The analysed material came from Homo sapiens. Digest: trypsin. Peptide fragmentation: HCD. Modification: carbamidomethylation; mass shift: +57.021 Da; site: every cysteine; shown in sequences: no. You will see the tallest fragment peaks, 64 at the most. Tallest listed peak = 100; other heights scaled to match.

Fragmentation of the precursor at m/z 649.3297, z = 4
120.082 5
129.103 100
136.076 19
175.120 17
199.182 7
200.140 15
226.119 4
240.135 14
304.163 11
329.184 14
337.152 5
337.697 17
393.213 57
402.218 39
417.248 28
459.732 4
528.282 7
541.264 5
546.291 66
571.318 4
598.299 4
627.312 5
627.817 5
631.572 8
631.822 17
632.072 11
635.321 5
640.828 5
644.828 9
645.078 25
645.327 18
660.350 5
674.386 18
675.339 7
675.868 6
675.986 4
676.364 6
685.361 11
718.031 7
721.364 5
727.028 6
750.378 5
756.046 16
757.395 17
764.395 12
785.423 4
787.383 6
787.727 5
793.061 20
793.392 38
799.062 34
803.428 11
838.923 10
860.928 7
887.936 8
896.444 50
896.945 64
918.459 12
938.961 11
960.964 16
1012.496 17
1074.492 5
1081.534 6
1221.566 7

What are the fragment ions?
175.120 -> y1 +R, 304.163 -> y2 +E, 417.248 -> y3 +I, 546.291 -> y4 +E, 674.386 -> y5 +K, 337.697 -> y5++, 803.428 -> y6 +E, 402.218 -> y6++, 918.459 -> y7 +D, 459.732 -> y7++, 541.264 -> y8++ +Y, 938.961 -> y14++, 1012.496 -> y15++ +F, 675.339 -> y15+++, 718.031 -> y16+++ +K, 756.046 -> y17+++ +N, 799.062 -> y18+++ +E, 631.572 -> y19++++ +K, 200.140 -> b2 +AK, 329.184 -> b3 +E, 571.318 -> b5 +NK, 240.135 -> b6+++ +F, 675.868 -> b11++, 757.395 -> b12++ +Y, 838.923 -> b13++ +Y, 896.444 -> b14++ +D, 960.964 -> b15++ +E, 528.282 -> y4-H2O, 785.423 -> y6-H2O, 393.213 -> y6-H2O++, 887.936 -> b14-NH3++, 644.828 -> precursor-H2O++++, 645.078 -> precursor-NH3++++, 120.082 -> Imm-F, 136.076 -> Imm-Y, 631.822 -> y19++++ 13C, 632.072 -> y19++++ 13C2, 645.327 -> precursor-NH3++++ 13C, 676.364 -> b11++ 13C, 896.945 -> b14++ 13C

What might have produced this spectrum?
- AKENKFTVREFYYDEKEIER | 0.99